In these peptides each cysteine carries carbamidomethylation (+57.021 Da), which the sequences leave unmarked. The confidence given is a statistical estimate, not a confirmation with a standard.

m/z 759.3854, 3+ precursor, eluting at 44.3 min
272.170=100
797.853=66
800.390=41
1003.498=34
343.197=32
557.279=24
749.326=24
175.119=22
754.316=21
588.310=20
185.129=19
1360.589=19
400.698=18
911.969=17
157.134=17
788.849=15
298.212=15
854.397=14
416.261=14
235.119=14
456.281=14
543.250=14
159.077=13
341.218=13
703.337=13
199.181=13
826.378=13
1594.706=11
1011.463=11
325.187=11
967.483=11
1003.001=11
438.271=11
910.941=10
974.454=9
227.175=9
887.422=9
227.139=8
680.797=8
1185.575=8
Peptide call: SALALLLPHGYEGQGPDHSSAR
How sure: 0.99
Mods: none | Theoretical neutral mass: 2275.1345 Da | Share of listed intensity explained: 56% | Backbone bonds with an ion: 12 of 21 | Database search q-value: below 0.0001 | Protein's organism: Frankia alni
Peak labels:
175.119  y1
557.279  y5
826.378  y8
1011.463  y10
1360.589  y13
680.797  y13(2+)
749.326  y14(2+)
1594.706  y15
797.853  y15(2+)
854.397  y16(2+)
910.941  y17(2+)
967.483  y18(2+)
1003.001  y19(2+)
159.077  b2
343.197  b4
456.281  b5
788.849  y15-H2O(2+)
325.187  b4-H2O
438.271  b5-H2O
157.134  internal AL-CO
185.129  internal AL
199.181  internal LL-CO
227.175  internal LL
235.119  internal PH
298.212  internal LAL

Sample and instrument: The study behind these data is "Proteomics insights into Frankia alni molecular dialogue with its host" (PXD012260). Material from Frankia alni ACN14a was analysed. The sample: strain: ACN14a. The proteins underwent trypsin digestion. MS instrument: Q Exactive.